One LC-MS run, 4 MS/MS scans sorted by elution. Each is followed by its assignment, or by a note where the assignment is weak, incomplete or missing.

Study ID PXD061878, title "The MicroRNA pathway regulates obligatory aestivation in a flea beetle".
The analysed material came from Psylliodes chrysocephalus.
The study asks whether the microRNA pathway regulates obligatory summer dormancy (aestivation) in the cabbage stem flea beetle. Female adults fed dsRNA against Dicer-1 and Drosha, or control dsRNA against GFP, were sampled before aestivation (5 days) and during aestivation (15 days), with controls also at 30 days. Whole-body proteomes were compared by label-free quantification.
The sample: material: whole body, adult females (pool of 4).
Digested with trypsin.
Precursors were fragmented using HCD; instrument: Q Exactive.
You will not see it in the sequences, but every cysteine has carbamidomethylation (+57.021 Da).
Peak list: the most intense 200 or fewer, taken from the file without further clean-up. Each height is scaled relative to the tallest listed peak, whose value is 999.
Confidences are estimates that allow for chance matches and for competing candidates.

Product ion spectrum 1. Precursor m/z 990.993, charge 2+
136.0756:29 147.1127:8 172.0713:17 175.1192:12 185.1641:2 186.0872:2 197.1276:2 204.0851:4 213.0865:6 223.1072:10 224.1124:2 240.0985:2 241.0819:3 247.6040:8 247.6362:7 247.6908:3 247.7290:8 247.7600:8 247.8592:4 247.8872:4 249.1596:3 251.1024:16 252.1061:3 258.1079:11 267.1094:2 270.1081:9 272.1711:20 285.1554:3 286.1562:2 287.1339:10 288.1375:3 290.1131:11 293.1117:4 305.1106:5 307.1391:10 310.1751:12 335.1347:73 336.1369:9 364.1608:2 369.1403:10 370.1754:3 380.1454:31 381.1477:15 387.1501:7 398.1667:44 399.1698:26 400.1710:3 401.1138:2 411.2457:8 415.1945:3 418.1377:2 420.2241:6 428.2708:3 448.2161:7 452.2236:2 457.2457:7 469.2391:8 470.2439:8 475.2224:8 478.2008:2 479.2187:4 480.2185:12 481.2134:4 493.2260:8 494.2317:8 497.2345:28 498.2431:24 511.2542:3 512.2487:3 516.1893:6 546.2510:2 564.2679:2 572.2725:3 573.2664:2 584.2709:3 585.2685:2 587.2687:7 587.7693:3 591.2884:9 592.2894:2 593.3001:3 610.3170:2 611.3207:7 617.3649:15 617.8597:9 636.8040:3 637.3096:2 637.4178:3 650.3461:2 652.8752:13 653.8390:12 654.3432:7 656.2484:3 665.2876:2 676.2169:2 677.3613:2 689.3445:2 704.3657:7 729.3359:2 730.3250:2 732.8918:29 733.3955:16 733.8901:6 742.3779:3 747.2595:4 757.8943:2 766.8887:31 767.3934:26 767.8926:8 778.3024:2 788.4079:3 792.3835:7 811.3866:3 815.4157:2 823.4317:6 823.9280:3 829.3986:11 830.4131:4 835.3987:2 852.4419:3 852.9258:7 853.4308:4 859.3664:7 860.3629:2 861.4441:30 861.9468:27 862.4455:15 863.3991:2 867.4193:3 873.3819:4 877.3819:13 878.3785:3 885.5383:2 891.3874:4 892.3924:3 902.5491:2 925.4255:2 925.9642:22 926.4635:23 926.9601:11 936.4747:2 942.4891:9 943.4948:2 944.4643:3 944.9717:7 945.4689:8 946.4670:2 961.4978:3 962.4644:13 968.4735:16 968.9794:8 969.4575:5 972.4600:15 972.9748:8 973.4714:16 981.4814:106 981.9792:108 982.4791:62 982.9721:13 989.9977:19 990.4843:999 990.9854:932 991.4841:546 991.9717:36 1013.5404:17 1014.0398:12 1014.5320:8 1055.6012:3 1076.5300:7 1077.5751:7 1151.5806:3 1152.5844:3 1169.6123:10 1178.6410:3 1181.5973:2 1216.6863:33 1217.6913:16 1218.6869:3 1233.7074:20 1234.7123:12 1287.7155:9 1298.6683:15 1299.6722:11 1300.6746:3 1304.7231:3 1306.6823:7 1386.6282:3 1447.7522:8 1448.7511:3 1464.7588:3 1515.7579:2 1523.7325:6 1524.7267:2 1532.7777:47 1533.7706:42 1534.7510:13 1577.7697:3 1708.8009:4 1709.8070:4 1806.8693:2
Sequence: GNYIPEHNIISGLDFYK at M+1 - 0.99
Modified residues: none; Elemental formula: C92H134N22O27; Share of listed intensity explained: 17%; Bond coverage: 13 of 16; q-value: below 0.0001; Source protein: Uncharacterized protein (PSYICH_LOCUS5185, A0A9P0CKU1); Taxon: Psylliodes chrysocephalus; Residues whose order the peaks leave open: G1-N2, P5-E6, G12-L13
Marked peaks: 136.08: Imm-Y; 147.11: y1; 172.07: b2; 307.14: a3; 310.18: y2; 335.13: b3; 336.14: b3 M+1; 364.16: int PEH; 381.15: int EHN; 420.22: a4; 448.22: b4; 457.25: y3; 478.20: int PEHN; 494.23: int EHNI; 572.27: y4; 591.29: int PEHNI; 592.29: int PEHNI M+1; 653.84: y11(2+); 654.34: y11(2+) M+1; 704.37: int PEHNII; 742.38: y6; 757.89: y13-H2O(2+); 766.89: y13(2+); 767.39: y13(2+) M+1; 767.89: y13(2+) M+2; 811.39: b7; 823.43: y14(2+); 823.93: y14(2+) M+1; 829.40: y7; 925.43: b8; 942.49: y8; 943.49: y8 M+1; 981.48: precursor-H2O(2+); 981.98: precursor-H2O(2+) M+1; 982.48: precursor-H2O(2+) M+2; 982.97: precursor-H2O(2+) M+3; 1151.58: b10; 1152.58: b10 M+1; 1169.61: y10; 1306.68: y11; 1515.76: y13-NH3; 1523.73: b14; 1524.73: b14 M+1; 1532.78: y13; 1533.77: y13 M+1

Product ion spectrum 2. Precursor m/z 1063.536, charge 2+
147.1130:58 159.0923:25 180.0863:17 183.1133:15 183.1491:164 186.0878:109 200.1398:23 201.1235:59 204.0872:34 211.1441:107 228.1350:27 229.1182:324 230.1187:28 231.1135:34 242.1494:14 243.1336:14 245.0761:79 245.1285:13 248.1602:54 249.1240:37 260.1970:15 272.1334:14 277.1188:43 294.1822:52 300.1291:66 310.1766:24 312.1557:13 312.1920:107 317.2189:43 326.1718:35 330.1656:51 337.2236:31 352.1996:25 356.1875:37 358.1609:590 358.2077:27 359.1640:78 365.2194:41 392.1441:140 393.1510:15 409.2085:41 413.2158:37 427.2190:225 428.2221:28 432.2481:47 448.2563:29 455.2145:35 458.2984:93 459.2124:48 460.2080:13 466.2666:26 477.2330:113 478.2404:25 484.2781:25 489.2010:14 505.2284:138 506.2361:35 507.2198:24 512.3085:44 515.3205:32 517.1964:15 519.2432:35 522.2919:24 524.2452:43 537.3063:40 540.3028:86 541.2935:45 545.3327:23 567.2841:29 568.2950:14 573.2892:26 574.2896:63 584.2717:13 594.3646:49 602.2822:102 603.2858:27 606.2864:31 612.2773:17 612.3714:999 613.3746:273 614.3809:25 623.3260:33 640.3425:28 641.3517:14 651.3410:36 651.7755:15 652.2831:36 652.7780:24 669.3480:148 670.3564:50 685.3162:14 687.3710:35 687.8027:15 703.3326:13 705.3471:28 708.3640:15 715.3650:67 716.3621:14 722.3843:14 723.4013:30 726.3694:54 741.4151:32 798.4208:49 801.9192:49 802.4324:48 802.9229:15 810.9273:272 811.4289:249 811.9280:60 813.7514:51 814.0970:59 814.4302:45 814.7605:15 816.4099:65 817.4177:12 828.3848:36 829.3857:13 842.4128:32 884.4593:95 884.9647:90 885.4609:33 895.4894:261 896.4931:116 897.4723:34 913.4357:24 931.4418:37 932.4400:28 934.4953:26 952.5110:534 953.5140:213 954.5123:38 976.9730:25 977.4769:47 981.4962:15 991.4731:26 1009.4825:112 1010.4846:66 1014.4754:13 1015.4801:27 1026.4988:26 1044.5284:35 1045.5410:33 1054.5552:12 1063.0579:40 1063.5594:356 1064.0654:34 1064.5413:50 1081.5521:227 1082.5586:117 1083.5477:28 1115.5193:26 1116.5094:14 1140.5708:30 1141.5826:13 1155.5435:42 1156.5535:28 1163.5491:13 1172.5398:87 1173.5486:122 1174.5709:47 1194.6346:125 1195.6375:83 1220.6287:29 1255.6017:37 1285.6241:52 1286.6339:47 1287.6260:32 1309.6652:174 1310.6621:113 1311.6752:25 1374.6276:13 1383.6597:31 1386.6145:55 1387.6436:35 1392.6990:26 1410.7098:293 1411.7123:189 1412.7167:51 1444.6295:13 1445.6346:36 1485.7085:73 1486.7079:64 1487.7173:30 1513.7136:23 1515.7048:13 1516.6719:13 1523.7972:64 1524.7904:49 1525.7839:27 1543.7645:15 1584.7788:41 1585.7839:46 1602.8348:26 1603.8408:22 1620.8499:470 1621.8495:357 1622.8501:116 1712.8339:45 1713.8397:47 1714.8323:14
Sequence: IDEFPITDLEGPGEPGPLTK at M+1 - 0.99
Modified residues: none; Elemental formula: C96H149N21O33; Share of listed intensity explained: 71%; Bond coverage: 16 of 19; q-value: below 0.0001; Source protein: GH18 domain-containing protein (PSYICH_LOCUS14919, A0A9P0D8C6); Taxon: Psylliodes chrysocephalus; Residues whose order the peaks leave open: I1-D2, P12-G13, P17-L18
Marked peaks: 147.11: y1; 183.15: int PI-CO; 201.12: a2; 211.14: int PI; 229.12: b2; 243.13: int LE; 245.08: int DE; 245.13: int FP; 248.16: y2; 249.12: int EF-CO; 277.12: int EF; 294.18: int PIT-H2O; 312.19: int PIT; 330.17: a3; 358.16: b3; 359.16: b3 M+1; 365.22: int PGPL; 392.14: int DEF; 393.15: int DEF M+1; 427.22: int PITD; 428.22: int PITD M+1; 458.30: y4; 466.27: int PGPLT; 477.23: a4; 478.24: a4 M+1; 489.20: int DEFP; 505.23: b4; 506.24: b4 M+1; 515.32: y5; 540.30: int PITDL; 574.29: a5; 584.27: b5-H2O; 594.36: y6-H2O; 602.28: b5; 603.29: b5 M+1; 612.37: y6; 613.37: y6 M+1; 614.38: y6 M+2; 669.35: int PITDLE; 670.36: int PITDLE M+1; 687.37: a6; 715.37: b6; 716.36: b6 M+1; 723.40: y7-H2O; 741.42: y7; 801.92: y16-H2O(2+); 810.93: y16(2+); 811.43: y16(2+) M+1; 811.93: y16(2+) M+2; 816.41: b7; 817.42: b7 M+1; 884.46: y17(2+); 884.96: y17(2+) M+1; 885.46: y17(2+) M+2; 895.49: y9; 896.49: y9 M+1; 913.44: b8-H2O; 931.44: b8; 932.44: b8 M+1; 934.50: y10-H2O; 952.51: y10; 953.51: y10 M+1; 954.51: y10 M+2; 1044.53: b9; 1045.54: b9 M+1; 1081.55: y11; 1082.56: y11 M+1; 1194.63: y12; 1195.64: y12 M+1; 1309.67: y13; 1310.66: y13 M+1; 1311.68: y13 M+2; 1392.70: y14-H2O; 1410.71: y14; 1411.71: y14 M+1; 1412.72: y14 M+2; 1485.71: a14; 1486.71: a14 M+1; 1487.72: a14 M+2; 1513.71: b14; 1523.80: y15; 1524.79: y15 M+1; 1525.78: y15 M+2; 1602.83: y16-H2O; 1603.84: y16-H2O M+1; 1620.85: y16; 1621.85: y16 M+1; 1622.85: y16 M+2

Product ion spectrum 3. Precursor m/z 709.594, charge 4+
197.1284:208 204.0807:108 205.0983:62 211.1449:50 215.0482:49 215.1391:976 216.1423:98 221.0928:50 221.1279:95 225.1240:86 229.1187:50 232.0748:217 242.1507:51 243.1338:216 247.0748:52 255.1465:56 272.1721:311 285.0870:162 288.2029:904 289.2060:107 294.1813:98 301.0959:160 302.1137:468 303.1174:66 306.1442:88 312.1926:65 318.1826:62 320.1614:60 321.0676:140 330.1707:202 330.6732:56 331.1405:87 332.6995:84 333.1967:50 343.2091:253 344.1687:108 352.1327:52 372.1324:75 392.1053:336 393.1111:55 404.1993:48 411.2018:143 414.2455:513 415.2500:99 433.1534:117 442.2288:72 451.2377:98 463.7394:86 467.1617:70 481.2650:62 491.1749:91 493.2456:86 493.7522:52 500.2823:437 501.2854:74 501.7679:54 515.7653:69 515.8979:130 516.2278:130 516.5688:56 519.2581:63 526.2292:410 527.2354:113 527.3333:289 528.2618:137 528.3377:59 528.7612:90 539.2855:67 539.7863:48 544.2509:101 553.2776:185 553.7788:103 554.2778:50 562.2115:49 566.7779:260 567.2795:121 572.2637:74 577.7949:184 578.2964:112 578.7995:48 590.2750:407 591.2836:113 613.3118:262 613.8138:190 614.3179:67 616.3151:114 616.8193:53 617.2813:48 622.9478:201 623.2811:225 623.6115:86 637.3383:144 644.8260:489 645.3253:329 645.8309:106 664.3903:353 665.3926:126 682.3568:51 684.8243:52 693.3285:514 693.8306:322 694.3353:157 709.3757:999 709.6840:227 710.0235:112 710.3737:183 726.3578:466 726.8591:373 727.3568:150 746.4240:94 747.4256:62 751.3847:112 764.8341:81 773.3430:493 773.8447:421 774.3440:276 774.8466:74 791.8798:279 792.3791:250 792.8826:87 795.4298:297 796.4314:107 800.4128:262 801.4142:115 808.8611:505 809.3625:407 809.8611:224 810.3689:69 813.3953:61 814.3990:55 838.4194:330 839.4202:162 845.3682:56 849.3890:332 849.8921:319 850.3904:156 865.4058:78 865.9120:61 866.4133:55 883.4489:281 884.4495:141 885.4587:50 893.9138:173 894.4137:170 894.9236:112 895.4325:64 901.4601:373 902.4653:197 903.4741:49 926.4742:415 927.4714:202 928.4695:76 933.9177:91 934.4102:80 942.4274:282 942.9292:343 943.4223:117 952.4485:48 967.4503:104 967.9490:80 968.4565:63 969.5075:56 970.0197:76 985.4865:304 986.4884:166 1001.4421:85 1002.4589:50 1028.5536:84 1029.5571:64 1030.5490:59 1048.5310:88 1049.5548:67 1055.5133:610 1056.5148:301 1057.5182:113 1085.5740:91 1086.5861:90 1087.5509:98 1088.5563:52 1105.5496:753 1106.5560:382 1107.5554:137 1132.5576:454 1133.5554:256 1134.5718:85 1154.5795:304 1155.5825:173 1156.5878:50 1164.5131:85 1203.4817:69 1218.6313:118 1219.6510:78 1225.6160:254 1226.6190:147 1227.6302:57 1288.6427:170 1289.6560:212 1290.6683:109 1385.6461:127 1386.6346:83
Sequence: KGSMWPLTFGLACCAVEMMHIAAPR at M+1 - 0.99
Modified residues: only the fixed ones; Elemental formula: C124H196N34O32S5; Share of listed intensity explained: 53%; Bond coverage: 20 of 24; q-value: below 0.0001; Source protein: Probable NADH dehydrogenase [ubiquinone] iron-sulfur protein 7, mitochondrial (PSYICH_LOCUS9331, A0A9P0CU49); Taxon: Psylliodes chrysocephalus; Residues whose order the peaks leave open: K1-M4, P24-R25
Marked peaks: 197.13: int LT-H2O; 204.08: int AC-CO; 205.10: int FG; 211.14: int PL; 215.14: int LT; 216.14: int LT M+1; 229.12: int VE; 232.07: int AC; 242.15: int GLA; 255.15: b3-H2O; 272.17: y2; 294.18: int PLT-H2O; 306.14: int TFG; 312.19: int PLT; 318.18: int FGL; 321.07: int CC; 332.70: y6(2+); 343.21: y3; 344.17: b6(2+); 392.11: int ACC; 393.11: int ACC M+1; 404.20: b4; 414.25: y4; 415.25: y4 M+1; 442.23: b8-H2O(2+); 451.24: b8(2+); 463.74: y8(2+); 491.17: int CCAV; 515.77: b9-H2O(2+); 515.90: y13(3+); 516.23: y13(3+) M+1; 519.26: y9-H2O(2+); 527.33: y5; 528.26: y9(2+); 528.34: y5 M+1; 528.76: y9(2+) M+1; 553.28: b10(2+); 553.78: b10(2+) M+1; 554.28: b10(2+) M+2; 572.26: b5-H2O; 577.79: y10(2+); 578.30: y10(2+) M+1; 578.80: y10(2+) M+2; 590.28: b5; 591.28: b5 M+1; 613.31: y11(2+); 613.81: y11(2+) M+1; 614.32: y11(2+) M+2; 664.39: y6; 665.39: y6 M+1; 693.33: y12(2+); 693.83: y12(2+) M+1; 694.34: y12(2+) M+2; 764.83: y13-NH3(2+); 773.34: y13(2+); 773.84: y13(2+) M+1; 774.34: y13(2+) M+2; 774.85: y13(2+) M+3; 795.43: y7; 796.43: y7 M+1; 800.41: b7; 801.41: b7 M+1; 808.86: y14(2+); 809.36: y14(2+) M+1; 809.86: y14(2+) M+2; 810.37: y14(2+) M+3; 865.41: y15(2+); 865.91: y15(2+) M+1; 866.41: y15(2+) M+2; 883.45: b8-H2O; 884.45: b8-H2O M+1; 885.46: b8-H2O M+2; 893.91: y16(2+); 894.41: y16(2+) M+1; 901.46: b8; 902.47: b8 M+1; 903.47: b8 M+2; 926.47: y8; 927.47: y8 M+1; 928.47: y8 M+2; 967.45: y17(2+); 967.95: y17(2+) M+1; 968.46: y17(2+) M+2; 1048.53: b9; 1055.51: y9; 1056.51: y9 M+1; 1057.52: y9 M+2; 1087.55: b10-H2O; 1088.56: b10-H2O M+1; 1105.55: b10; 1106.56: b10 M+1; 1107.56: b10 M+2; 1154.58: y10; 1155.58: y10 M+1; 1156.59: y10 M+2; 1218.63: b11; 1225.62: y11; 1226.62: y11 M+1; 1227.63: y11 M+2; 1385.65: y12

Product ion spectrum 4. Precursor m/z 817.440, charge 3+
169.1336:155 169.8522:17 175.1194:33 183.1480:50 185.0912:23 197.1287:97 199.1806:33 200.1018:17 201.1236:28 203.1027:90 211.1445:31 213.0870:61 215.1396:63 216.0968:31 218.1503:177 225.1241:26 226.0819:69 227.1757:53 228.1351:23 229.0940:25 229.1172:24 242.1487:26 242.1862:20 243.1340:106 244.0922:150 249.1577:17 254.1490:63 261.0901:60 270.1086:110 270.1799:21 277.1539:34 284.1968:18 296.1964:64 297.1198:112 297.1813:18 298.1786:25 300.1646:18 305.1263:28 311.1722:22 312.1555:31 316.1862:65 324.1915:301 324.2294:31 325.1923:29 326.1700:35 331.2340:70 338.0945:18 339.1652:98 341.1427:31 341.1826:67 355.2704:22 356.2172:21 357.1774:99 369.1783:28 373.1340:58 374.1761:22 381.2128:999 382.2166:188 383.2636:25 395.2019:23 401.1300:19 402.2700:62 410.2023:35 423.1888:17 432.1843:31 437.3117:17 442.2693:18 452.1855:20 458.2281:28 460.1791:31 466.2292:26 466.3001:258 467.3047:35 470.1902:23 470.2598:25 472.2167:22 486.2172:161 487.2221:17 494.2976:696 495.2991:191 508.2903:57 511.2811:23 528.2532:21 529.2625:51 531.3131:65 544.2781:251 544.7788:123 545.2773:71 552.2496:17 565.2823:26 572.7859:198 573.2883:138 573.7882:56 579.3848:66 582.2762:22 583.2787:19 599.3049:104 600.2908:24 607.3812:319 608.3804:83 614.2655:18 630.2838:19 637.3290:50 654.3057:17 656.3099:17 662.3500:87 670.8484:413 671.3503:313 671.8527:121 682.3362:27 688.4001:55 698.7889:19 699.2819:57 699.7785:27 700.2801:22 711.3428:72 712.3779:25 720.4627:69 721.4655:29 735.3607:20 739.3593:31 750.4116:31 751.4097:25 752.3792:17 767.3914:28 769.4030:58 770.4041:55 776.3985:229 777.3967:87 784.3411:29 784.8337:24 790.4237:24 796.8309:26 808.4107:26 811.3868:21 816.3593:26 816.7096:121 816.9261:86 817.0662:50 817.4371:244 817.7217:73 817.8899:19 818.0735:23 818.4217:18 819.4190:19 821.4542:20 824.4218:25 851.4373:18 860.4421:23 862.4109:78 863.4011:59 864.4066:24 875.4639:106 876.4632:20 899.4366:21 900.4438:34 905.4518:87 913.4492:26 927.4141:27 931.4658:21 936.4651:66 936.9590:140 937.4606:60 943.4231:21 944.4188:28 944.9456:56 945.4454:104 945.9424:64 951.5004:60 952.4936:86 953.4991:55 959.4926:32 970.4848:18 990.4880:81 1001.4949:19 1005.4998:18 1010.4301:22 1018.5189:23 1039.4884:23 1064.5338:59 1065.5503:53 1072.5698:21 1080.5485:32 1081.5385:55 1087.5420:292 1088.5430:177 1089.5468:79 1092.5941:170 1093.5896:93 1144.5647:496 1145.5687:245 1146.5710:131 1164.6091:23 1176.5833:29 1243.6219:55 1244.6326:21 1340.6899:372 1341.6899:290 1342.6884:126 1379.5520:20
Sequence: Q(deam)IVGLILENEPVGPDVNMEAIAK - 0.70; QIVGLILENEPVGPDVNMEAIAK at M+1 - 0.20
The 1 Da shift has two readings: isotope or deamidation.
Source protein: AAA+ ATPase domain-containing protein (PSYICH_LOCUS6065, A0A9P0G7K1); Taxon: Psylliodes chrysocephalus
Marked peaks for the first candidate: 169.13: int PV-CO; 185.09: int PD-CO; 197.13: int PV; 199.18: int LI-CO; 201.12: y2-NH3; 213.09: int PD; 215.14: a2; 216.10: int EN-CO; 218.15: y2; 225.12: b2-H2O; 226.08: int EN-H2O; 227.18: int LI; 243.13: b2; 244.09: int EN; 254.15: int PVG; 261.09: int ME; 270.11: int GPD; 270.18: int IVG; 284.20: int GLI; 312.16: int PDV; 324.19: b3-H2O; 325.19: b3-H2O M+1; 326.17: int EPV; 331.23: y3; 339.17: int LEN-H2O; 341.14: int NEP; 356.22: int ILE; 357.18: int LEN; 369.18: int VGPD; 373.13: int ENE; 381.21: b4-H2O; 382.22: b4-H2O M+1; 383.26: int IVGL; 402.27: y4; 466.23: int PVGPD; 470.19: int ENEP; 470.26: int ILEN; 486.22: int LENE; 487.22: int LENE M+1; 494.30: b5-H2O; 495.30: b5-H2O M+1; 531.31: y5; 544.28: y10(2+); 544.78: y10(2+) M+1; 545.28: y10(2+) M+2; 572.79: y11(2+); 573.29: y11(2+) M+1; 573.79: y11(2+) M+2; 607.38: b6-H2O; 608.38: b6-H2O M+1; 662.35: y6; 670.85: y13(2+); 671.35: y13(2+) M+1; 671.85: y13(2+) M+2; 720.46: b7-H2O; 721.47: b7-H2O M+1; 735.36: y14(2+); 776.40: y7; 777.40: y7 M+1; 817.44: precursor(3+); 875.46: y8; 876.46: y8 M+1; 913.45: y17(2+); 990.49: y9; 1087.54: y10; 1088.54: y10 M+1; 1089.55: y10 M+2; 1092.59: b10-H2O; 1093.59: b10-H2O M+1; 1144.56: y11; 1145.57: y11 M+1; 1146.57: y11 M+2; 1243.62: y12; 1244.63: y12 M+1; 1340.69: y13; 1341.69: y13 M+1; 1342.69: y13 M+2